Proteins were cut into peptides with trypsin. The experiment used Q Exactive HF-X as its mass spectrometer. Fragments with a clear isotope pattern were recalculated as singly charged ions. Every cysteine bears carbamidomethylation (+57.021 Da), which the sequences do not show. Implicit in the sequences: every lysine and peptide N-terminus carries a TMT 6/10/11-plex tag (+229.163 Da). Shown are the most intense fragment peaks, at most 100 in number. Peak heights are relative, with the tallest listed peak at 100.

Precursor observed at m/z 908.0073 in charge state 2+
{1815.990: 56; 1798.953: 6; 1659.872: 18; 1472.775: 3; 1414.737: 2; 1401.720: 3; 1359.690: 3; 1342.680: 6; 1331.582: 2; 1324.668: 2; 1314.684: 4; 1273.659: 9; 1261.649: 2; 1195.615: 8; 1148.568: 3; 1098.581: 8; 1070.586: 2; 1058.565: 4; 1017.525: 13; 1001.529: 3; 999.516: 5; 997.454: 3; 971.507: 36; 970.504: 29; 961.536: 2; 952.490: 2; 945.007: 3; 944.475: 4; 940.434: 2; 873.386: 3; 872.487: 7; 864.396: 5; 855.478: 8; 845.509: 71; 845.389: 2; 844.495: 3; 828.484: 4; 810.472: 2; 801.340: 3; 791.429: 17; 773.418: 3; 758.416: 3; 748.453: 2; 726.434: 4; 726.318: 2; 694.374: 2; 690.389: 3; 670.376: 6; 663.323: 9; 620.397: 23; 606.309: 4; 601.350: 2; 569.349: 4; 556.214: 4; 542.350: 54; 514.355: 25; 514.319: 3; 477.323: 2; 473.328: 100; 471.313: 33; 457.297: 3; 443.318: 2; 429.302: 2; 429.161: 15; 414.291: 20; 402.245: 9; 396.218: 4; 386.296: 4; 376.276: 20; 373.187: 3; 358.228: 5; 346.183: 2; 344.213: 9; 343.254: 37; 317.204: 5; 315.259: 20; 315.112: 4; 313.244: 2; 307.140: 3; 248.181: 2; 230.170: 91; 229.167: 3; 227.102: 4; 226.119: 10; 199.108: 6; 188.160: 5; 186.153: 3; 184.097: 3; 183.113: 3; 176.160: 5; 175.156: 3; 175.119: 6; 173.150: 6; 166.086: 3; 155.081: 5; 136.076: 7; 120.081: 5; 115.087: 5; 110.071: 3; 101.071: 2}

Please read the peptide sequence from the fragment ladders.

The precursor sits at m/z 908.0073 with charge 2+, so the neutral mass is 1814.000 Da.

y ions, from the C-terminus, starting at water plus a proton (19.018):
y1 376.276: +357.258 = K(+229.16)
y2 473.328: +97.052 = P
y3 620.397: +147.069 = F
y4 748.453: +128.056 = Q
y5 845.509: +97.056 = P
y(n) 1273.659: +428.150 = a gap that this step does not resolve
y(n) 1401.720: +128.061 = possibly Q, or A + G (order not shown)
Between the last y ion and the whole peptide (MH+): 413.29 = possibly A + L/I, after taking off the terminal +229.16 (order not shown)

b series, N-terminal end first, starting from the mass of a proton (1.007):
b1 343.254: +342.247 = L/I with the terminal +229.16
b2 414.291: +71.037 = A
b3 471.313: +57.022 = G
b4 542.350: +71.037 = A
b6 726.434: +184.084 = possibly P + S (order not shown)
b7 855.478: +129.044 = E
b8 970.504: +115.026 = D
b10 1195.615: +225.111 = possibly P + Q (order not shown)
b11 1342.680: +147.065 = F
From the last b ion to the whole peptide (MH+, less water): 454.32 = possibly K(+229.16) + P (order not shown)

What the steps support is LAGA[184.084]EDPQFPK; they leave the rest open. L is written for L/I.

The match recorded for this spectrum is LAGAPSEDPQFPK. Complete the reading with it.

184.084: PS, 184.085 by calculation
The whole peptide comes to 1813.998 Da, against 1814.000 measured.

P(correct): 99%
Ions assigned: 473.328 = y2, 230.170 = intact tag, 845.509 = y5, 542.350 = b4, 343.254 = b1, 471.313 = b3, 970.504 = b8, 514.355 = a4, 620.397 = y3, 414.291 = b2, 376.276 = y1, 315.259 = a1, 429.161 = int PSED, 226.119 = int PQ, 1273.659 = y9, 855.478 = b7, 1195.615 = b10, 1342.680 = b11, 120.081 = imm F, 386.296 = a2, 726.434 = b6, 1314.684 = a11, 828.484 = y5-NH3, 373.187 = int PQF, 1401.720 = y11, 101.071 = imm Q, 952.490 = b8-H2O, 1324.668 = b11-H2O, 748.453 = y4, 443.318 = a3